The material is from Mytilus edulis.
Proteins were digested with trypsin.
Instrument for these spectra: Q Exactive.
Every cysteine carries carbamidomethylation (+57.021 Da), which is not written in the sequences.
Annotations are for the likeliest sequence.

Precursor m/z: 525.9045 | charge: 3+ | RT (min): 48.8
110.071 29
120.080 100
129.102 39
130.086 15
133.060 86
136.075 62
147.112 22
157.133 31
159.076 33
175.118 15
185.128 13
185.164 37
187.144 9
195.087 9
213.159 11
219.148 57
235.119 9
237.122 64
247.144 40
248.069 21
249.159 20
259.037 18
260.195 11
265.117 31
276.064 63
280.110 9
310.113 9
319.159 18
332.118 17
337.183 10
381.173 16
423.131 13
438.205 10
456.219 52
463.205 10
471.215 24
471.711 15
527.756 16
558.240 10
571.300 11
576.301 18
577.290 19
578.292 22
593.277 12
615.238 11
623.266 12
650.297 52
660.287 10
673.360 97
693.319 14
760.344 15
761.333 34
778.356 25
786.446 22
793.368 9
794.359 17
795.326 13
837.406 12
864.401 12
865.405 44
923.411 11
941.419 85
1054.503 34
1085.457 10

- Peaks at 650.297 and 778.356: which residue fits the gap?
  The observed gap, 128.059, agrees with the residue mass of glutamine (Q), 128.059.

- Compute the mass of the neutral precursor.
  1574.692 Da, from (m/z − 1.00728) × 3.

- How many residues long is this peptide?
  A total of 13 residues.

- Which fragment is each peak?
  110.071 = H immonium, 120.080 = F immonium, 129.102 = y1-H2O, 130.086 = y1-NH3, 136.075 = Y immonium, 147.112 = y1, 185.164 = internal-VI-CO, 195.087 = internal-GH, 213.159 = internal-VI, 219.148 = internal-FV-CO, 247.144 = internal-FV, 248.069 = a2, 276.064 = b2, 310.113 = internal-HGD, 319.159 = y3, 423.131 = b3, 438.205 = y4-H2O, 456.219 = y4, 471.215 = y8++, 527.756 = y9++, 577.290 = y10++, 593.277 = y5, 650.297 = y6, 760.344 = y7-H2O, 761.333 = y7-NH3, 778.356 = y7, 923.411 = y8-H2O, 941.419 = y8, 1054.503 = y9

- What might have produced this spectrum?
  DCFVIYQGHHGDK, 99%

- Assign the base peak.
  Peak at m/z 120.080, assigned F immonium: the immonium ion of phenylalanine.

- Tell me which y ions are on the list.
  y1, y3, y4, y5, y6, y7, y8, y9 and y10.

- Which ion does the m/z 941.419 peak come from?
  Identity of m/z 941.419: y8 - the last 8 residues (YQGHHGDK), charge 1+.